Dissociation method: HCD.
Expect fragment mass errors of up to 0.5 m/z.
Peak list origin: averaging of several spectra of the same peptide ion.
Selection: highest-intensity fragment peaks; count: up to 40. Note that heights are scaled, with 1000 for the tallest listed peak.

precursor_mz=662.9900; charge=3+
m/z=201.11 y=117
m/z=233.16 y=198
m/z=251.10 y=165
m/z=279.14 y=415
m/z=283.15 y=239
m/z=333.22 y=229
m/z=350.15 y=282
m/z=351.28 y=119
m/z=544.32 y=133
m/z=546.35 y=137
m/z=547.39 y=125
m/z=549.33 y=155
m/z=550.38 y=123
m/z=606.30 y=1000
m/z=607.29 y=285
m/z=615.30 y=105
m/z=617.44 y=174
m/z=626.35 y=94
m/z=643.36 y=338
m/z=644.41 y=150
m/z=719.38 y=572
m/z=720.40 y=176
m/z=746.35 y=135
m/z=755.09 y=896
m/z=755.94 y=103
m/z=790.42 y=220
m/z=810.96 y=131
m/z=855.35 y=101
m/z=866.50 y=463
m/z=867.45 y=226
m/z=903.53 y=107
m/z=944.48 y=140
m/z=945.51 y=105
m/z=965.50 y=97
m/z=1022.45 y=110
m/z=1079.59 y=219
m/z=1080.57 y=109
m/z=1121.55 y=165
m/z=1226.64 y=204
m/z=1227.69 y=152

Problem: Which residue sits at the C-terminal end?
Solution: Arginine, R.

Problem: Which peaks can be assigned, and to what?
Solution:
333.22: y3 +SAR
549.33: y5 +TD
606.30: y6 +G
719.38: y7 +I
866.50: y8 +F
965.50: y9 +V
1079.59: y10 +N
1226.64: y11 +F
755.09: y14(2+) +PGK
855.35: y16(2+) +AE
279.14: b2 +YD
350.15: b3 +A
1022.45: b9
1121.55: b10 +V
903.53: y17-H2O(2+)
615.30: b6-H2O
251.10: a2
607.29: y6+i
720.40: y7+i
867.45: y8+i
1080.57: y10+i
1227.69: y11+i

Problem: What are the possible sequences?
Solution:
1. YDAEPGKFNVFIGTDSAR | near certain

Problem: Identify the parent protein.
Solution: Periplasmic beta-glucosidase (bglX, P33363), residues 739 to 756.

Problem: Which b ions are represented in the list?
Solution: b2, b3, b9 and b10.